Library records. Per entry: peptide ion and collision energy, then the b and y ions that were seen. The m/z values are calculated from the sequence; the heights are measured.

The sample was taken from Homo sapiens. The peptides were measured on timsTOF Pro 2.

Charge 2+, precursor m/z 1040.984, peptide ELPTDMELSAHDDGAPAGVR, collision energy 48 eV
402.246	60	y4
499.299	45	y5
556.261	65	b5
627.357	91	y7
687.302	83	b6
742.384	65	y8
816.344	12	b7
857.411	81	y9
994.470	56	y10
1065.507	64	y11
1087.498	83	b10
1152.539	62	y12
1265.623	17	y13
1339.583	100	b12
1394.666	45	y14
1679.722	40	b16

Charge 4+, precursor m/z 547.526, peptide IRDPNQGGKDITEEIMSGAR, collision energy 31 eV
261.129	62	y5²⁺
303.178	63	y3
317.671	81	y6²⁺
362.690	67	b6²⁺
385.219	60	b3
390.210	73	y4
391.201	42	b7²⁺
482.272	41	b4
483.759	43	b9²⁺
521.250	40	y5
541.273	15	b10²⁺
596.315	32	b5
597.815	53	b11²⁺
611.293	60	y11²⁺
634.334	64	y6
648.339	51	b12²⁺
703.851	49	y13²⁺
712.860	56	b13²⁺
724.374	100	b6
732.362	16	y14²⁺
763.377	61	y7
777.381	44	b14²⁺
781.395	33	b7
833.923	44	b15²⁺
838.417	25	b8
853.412	58	y16²⁺
892.419	31	y8
899.444	29	b16²⁺
966.512	42	b9
1081.538	39	b10
1194.623	11	b11
1295.670	23	b12
1406.694	30	y13
1424.713	24	b13

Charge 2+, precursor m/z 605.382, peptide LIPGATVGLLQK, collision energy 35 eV
227.175	6	b2
275.171	73	y2
388.255	6	y3
501.340	82	y4
558.361	88	y5
657.429	59	y6
709.424	89	b8
758.477	70	y7
829.514	89	y8
886.536	86	y9
983.588	100	y10

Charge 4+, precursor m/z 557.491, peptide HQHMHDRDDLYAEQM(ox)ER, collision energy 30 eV
451.197	78	y3
534.224	54	b4
579.255	80	y4
586.736	95	b9²⁺
643.272	77	y10²⁺
643.278	100	b10²⁺
708.298	70	y5
724.810	8	b11²⁺
760.328	71	b12²⁺
779.335	58	y6
1055.483	44	y8

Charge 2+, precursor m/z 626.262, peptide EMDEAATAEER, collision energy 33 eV
304.162	6	y2
376.117	52	b3
433.204	51	y3
504.241	53	y4
505.160	51	b4
576.197	28	b5
605.289	45	y5
676.326	100	y6
747.363	33	y7
748.282	26	b7
876.406	30	y8
991.433	44	y9
1122.473	24	y10

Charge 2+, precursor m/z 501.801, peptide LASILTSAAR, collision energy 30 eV
246.156	22	y2
272.160	6	b3
317.193	16	y3
404.225	43	y4
505.273	68	y5
618.357	100	y6
686.408	2	b7
731.441	40	y7
818.473	78	y8
889.510	52	y9

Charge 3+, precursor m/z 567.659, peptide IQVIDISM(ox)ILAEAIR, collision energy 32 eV
242.150	40	b2
341.218	34	b3
359.240	48	y3
454.302	30	b4
466.765	49	y8²⁺
488.283	36	y4
559.320	100	y5
569.329	52	b5
672.404	75	y6
682.413	21	b6
769.445	20	b7
785.488	15	y7
916.481	18	b8
932.523	27	y8
1019.555	21	y9
1029.565	16	b9
1132.639	9	y10
1247.666	25	y11
1360.750	14	y12

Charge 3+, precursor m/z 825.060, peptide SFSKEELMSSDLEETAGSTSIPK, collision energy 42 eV
244.166	25	y2
322.140	20	b3
357.250	14	y3
411.206	8	b7²⁺
444.282	20	y4
520.242	26	b9²⁺
545.329	21	y5
560.280	31	y11²⁺
579.277	36	b5
621.271	38	b11²⁺
632.361	42	y6
689.383	100	y7
708.320	31	b6
742.335	38	b13²⁺
760.420	59	y8
806.856	17	b14²⁺
821.404	34	b7
826.888	19	y16²⁺
857.380	13	b15²⁺
861.468	27	y9
947.951	8	y18²⁺
952.444	17	b8
964.925	19	b18²⁺
990.510	26	y10
1039.476	18	b9
1115.507	8	b21²⁺
1119.553	17	y11
1126.509	10	b10
1193.570	11	y22²⁺
1232.637	11	y12
1241.535	23	b11
1354.620	5	b12

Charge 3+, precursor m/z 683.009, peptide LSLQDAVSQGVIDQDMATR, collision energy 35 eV
347.204	33	y3
475.224	29	y8²⁺
478.244	17	y4
557.293	17	b5
593.271	34	y5
617.298	30	y11²⁺
628.330	19	b6
721.330	72	y6
727.398	39	b7
814.430	19	b8
836.357	100	y7
942.489	15	b9
949.441	62	y8
999.511	17	b10
1048.509	15	y9
1098.579	35	b11
1105.531	20	y10
1211.663	9	b12
1233.589	20	y11
1320.621	13	y12

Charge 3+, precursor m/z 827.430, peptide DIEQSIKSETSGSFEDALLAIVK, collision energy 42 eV
246.181	28	y2
358.161	50	b3
359.265	35	y3
430.302	83	y4
451.235	5	b8²⁺
486.219	81	b4
486.292	46	y9²⁺
515.756	45	b9²⁺
543.386	42	y5
559.826	91	y10²⁺
566.280	46	b10²⁺
573.251	66	b5
603.342	32	y11²⁺
656.471	79	y6
681.823	48	b13²⁺
686.336	30	b6
727.508	48	y7
814.430	40	b7
819.878	46	b15²⁺
842.535	40	y8
877.392	36	b16²⁺
897.978	33	y17²⁺
901.463	19	b8
912.910	68	b17²⁺
954.520	38	y18²⁺
969.452	21	b18²⁺
971.577	62	y9
998.036	41	y19²⁺
1030.505	18	b9
1061.513	54	b20²⁺
1062.065	62	y20²⁺
1118.055	49	b21²⁺
1118.646	70	y10
1126.586	63	y21²⁺
1131.553	100	b10
1205.678	28	y11
1218.585	11	b11
1262.699	34	y12
1275.606	22	b12
1362.638	17	b13
1450.779	12	y14
1509.707	9	b14